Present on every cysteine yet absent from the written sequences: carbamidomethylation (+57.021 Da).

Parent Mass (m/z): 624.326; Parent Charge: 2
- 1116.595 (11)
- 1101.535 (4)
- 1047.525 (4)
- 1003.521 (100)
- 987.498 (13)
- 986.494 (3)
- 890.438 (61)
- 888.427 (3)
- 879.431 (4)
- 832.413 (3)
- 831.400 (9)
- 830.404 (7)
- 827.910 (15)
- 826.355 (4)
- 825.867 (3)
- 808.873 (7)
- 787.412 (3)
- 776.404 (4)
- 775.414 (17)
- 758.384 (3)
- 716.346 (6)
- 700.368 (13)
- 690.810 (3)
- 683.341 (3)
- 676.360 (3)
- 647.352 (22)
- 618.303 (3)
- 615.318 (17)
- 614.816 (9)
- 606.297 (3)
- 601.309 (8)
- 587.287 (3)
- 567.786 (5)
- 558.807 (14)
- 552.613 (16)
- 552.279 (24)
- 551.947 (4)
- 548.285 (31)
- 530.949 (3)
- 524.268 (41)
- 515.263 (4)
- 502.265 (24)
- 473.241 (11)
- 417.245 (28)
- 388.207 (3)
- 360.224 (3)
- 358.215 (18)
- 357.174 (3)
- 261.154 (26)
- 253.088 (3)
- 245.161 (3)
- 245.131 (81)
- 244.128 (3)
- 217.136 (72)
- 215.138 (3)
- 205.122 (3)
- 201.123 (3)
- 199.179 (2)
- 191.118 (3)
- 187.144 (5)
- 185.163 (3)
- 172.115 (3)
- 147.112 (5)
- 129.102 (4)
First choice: MLLDQVMGVNK
How sure: 99%
Mods: none; Chemical formula: C53H94N14O16S2; Explained intensity: 71%; Cleavages seen: 10 of 10; Observed mass: 1246.637 Da; Order taken from the database: none
Fragment ions: 129.102 = y1-H2O; 147.112 = y1; 217.136 = a2; 244.128 = y2-NH3; 245.131 = b2; 261.154 = y2; 357.174 = internal-LDQ; 358.215 = b3; 360.224 = y3; 388.207 = y7 2+; 417.245 = y4; 473.241 = b4; 502.265 = y9 2+; 548.285 = y5; 558.807 = y10 2+; 615.318 = precursor-H2O 2+; 647.352 = y6; 683.341 = b6-NH3; 700.368 = b6; 758.384 = y7-NH3; 775.414 = y7; 888.427 = b8; 890.438 = y8; 986.494 = y9-NH3; 987.498 = b9; 1003.521 = y9; 1101.535 = b10

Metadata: Recorded for this sample: run type: standard. The peptide ions were fragmented by HCD. Sample: chemically synthesised peptides.